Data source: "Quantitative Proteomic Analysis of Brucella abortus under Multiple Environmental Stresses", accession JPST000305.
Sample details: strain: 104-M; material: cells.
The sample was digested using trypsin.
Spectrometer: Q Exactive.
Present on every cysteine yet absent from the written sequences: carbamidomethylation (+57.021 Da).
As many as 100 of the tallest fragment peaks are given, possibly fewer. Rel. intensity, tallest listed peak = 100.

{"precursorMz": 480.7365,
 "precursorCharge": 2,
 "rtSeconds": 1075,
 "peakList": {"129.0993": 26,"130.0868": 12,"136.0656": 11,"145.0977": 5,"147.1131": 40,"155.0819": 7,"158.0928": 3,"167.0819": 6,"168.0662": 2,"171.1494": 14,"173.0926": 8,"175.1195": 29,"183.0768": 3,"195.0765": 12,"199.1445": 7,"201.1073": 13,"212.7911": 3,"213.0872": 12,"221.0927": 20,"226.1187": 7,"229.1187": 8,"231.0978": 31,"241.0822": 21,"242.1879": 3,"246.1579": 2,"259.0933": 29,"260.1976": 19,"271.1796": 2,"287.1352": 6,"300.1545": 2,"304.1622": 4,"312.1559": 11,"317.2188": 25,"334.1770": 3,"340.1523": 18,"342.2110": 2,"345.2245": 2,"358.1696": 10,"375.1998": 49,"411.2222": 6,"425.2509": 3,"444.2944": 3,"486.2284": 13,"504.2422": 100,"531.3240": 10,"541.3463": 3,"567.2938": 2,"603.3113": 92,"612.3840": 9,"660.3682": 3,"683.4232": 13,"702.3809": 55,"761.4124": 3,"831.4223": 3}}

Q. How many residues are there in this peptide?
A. It has 8 residues.

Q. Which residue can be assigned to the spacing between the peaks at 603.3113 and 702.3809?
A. The spacing comes out at 99.0696. That corresponds to valine (V), residue mass 99.0684.

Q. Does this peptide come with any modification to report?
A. No.

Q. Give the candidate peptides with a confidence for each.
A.
  EEVVEAER [99%]

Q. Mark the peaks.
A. 175.1195 -> y1, 304.1622 -> y2, 375.1998 -> y3, 504.2422 -> y4, 603.3113 -> y5, 702.3809 -> y6, 831.4223 -> y7, 259.0933 -> b2, 158.0928 -> y1-NH3, 287.1352 -> y2-NH3, 358.1696 -> y3-NH3, 486.2284 -> y4-H2O, 241.0822 -> b2-H2O, 340.1523 -> b3-H2O, 231.0978 -> a2, 171.1494 -> VV-CO internal, 199.1445 -> VV internal, 229.1187 -> EV internal, 300.1545 -> VEA internal

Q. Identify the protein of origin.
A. Valine--tRNA ligase (valS, Q57DG5), residues 879 to 886.

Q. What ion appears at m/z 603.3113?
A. The ion observed at m/z 603.3113 is y5. It represents the last 5 residues (VEAER), charge 1+.

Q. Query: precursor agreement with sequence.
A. From the calculated m/z, 480.7353, an error of +2.6 ppm follows.